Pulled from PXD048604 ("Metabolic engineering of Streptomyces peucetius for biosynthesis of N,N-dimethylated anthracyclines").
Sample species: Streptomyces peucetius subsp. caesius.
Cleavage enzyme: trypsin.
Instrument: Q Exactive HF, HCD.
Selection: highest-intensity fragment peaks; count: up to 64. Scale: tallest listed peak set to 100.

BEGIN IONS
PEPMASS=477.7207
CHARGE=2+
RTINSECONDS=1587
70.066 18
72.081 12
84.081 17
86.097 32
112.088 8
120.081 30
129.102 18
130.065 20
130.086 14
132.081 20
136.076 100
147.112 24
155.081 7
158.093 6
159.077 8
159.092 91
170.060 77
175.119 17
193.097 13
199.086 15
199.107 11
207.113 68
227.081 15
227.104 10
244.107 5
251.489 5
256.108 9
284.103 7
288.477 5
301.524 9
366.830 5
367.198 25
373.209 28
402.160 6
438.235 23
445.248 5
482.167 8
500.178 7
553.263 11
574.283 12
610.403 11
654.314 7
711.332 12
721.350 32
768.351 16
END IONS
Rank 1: no confident match
Observed mass: 953.427 Da